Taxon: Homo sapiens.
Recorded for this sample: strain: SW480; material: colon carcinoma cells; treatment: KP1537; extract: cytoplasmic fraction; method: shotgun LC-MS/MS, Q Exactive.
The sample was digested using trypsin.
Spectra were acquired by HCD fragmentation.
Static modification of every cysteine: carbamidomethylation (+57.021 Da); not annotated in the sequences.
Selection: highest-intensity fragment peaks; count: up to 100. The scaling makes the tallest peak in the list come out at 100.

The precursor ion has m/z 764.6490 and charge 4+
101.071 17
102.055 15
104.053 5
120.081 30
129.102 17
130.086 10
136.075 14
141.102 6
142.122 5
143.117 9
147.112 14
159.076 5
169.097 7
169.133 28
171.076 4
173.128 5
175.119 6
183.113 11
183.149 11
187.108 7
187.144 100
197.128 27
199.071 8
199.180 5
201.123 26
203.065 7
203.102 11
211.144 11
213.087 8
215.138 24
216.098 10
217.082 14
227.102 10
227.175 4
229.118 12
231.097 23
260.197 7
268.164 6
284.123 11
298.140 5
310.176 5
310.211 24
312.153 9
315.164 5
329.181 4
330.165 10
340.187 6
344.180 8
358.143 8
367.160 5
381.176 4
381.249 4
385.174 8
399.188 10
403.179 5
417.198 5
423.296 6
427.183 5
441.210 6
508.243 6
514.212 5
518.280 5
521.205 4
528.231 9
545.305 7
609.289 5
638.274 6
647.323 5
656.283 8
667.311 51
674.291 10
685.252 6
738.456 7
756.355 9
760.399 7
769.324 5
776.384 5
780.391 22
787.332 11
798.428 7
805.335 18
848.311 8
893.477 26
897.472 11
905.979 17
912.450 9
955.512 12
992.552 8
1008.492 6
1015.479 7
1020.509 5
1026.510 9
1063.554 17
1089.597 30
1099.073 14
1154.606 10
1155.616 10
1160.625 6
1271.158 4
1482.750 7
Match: TLDSVTELASEVSQLNTIKEHLEEEIK
P(correct): 0.99
Elemental formula: C131H219N33O50; Theoretical neutral mass: 3054.5609 Da; Bond coverage: 18 of 26; From protein: Thyroid receptor-interacting protein 11 (TRIP11, Q15643); Position in protein: 887-913; Species: Homo sapiens; Neutral mass: 3054.567 Da
Peak identities: {"y1": 147.112, "y2": 260.197, "y4": 518.280, "y5": 647.323, "y6": 760.399, "y7": 897.472, "y8": 1026.510, "y9": 1154.606, "y12": 1482.750, "y13 2+": 798.428, "y15 2+": 905.979, "y16 2+": 955.512, "y18 2+": 1063.554, "y19 2+": 1099.073, "y20 2+": 1155.616, "b2": 215.138, "b3": 330.165, "b4": 417.198, "y1-H2O": 129.102, "y1-NH3": 130.086, "y5-H2O 2+": 315.164, "y8-H2O": 1008.492, "b2-H2O": 197.128, "b3-H2O": 312.153, "b4-H2O": 399.188, "b9-H2O": 912.450, "a2": 187.144, "int(SQL)": 329.181, "int(TEL)": 344.180, "int(DSVT)": 403.179, "imm. Q": 101.071, "imm. E": 102.055}